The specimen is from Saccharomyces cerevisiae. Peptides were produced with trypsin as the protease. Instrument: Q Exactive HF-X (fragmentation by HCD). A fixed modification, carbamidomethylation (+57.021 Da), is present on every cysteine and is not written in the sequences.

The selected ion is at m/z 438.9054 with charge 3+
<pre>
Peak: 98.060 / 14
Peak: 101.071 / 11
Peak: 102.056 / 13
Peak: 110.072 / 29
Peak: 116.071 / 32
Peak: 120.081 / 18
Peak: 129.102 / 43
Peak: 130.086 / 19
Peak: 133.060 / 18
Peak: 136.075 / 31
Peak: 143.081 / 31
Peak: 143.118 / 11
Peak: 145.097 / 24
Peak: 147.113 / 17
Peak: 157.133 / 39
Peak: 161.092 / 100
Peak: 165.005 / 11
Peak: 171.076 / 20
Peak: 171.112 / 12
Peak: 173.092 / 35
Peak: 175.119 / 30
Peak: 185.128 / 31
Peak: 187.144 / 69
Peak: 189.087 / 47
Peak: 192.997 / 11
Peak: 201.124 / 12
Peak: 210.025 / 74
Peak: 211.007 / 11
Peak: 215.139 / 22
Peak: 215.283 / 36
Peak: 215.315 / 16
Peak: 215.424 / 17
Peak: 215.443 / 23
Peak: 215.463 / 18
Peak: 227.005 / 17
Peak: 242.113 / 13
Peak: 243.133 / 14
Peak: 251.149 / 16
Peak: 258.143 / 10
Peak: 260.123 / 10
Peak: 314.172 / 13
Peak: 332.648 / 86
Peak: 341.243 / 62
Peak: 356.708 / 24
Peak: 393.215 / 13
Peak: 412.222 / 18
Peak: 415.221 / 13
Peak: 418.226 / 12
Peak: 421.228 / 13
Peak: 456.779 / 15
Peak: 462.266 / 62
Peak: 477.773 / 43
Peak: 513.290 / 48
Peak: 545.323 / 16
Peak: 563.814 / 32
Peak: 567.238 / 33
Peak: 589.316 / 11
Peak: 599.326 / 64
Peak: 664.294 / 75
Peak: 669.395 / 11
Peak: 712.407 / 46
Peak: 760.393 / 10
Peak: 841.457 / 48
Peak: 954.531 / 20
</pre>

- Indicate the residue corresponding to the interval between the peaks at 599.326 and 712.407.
  The difference is 113.081, which corresponds to leucine or isoleucine (L/I), residue mass 113.084.

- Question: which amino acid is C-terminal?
  Arginine (R)

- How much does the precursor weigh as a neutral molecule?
  1313.694 Da, the result of (m/z minus 1.00728) times 3.

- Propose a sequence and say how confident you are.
  TSTALELHSTVR
P(correct): 99%
Other candidates: none close

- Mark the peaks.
  m/z 102.06: immonium E
m/z 110.07: immonium H
m/z 161.09: a2
m/z 171.08: b2-H2O
m/z 175.12: y1
m/z 189.09: b2
m/z 242.11: int STA-H2O
m/z 260.12: int STA
m/z 314.17: int ALE
m/z 356.71: y6++
m/z 412.22: y7-H2O++
m/z 415.22: int TALE
m/z 421.23: y7++
m/z 462.27: y4
m/z 477.77: y8++
m/z 513.29: y9++
m/z 563.81: y10++
m/z 599.33: y5
m/z 712.41: y6
m/z 841.46: y7
m/z 954.53: y8

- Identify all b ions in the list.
  b2.

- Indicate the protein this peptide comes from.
  DNA mismatch repair protein MSH1, mitochondrial (MSH1, P25846), residues 369 to 380.